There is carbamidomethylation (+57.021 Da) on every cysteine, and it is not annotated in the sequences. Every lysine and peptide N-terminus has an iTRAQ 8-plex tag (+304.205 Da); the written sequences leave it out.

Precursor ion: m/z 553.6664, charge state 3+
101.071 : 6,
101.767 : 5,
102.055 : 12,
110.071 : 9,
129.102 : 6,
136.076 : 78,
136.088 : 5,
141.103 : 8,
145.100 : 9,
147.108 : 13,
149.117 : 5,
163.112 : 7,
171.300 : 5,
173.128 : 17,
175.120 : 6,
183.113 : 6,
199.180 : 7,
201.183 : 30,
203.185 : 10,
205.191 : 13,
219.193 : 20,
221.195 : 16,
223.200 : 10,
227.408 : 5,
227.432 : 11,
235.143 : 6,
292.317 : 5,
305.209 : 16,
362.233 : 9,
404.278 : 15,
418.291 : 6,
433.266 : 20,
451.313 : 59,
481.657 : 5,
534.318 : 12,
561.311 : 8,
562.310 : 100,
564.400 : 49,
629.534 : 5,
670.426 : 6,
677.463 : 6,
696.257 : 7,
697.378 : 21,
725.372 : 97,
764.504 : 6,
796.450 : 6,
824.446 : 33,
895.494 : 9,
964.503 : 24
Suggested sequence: GAEYVASILK - high, 99%
Modifications: only the fixed ones; Elemental formula: C62[13C]14H127N17[15N]2O21; Intensity explained: 65%; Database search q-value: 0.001; Observed mass: 1657.977 Da
Fragment matches: 102.06 is Imm-E, 136.08 is Imm-Y, 305.21 is intact tag, 362.23 is b1, 433.27 is b2, 451.31 is y1, 534.32 is a3, 562.31 is b3, 564.40 is y2, 697.38 is a4, 725.37 is b4, 764.50 is y4, 796.45 is a5, 824.45 is b5, 895.49 is b6, 964.50 is b7-H2O

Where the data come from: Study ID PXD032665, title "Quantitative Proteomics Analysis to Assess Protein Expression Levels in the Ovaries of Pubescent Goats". The sample derives from Capra hircus. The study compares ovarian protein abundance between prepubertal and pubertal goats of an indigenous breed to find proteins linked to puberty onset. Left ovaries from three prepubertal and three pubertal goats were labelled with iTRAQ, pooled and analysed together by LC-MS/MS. The proteins had been digested by trypsin. Which instrument? Q Exactive HF.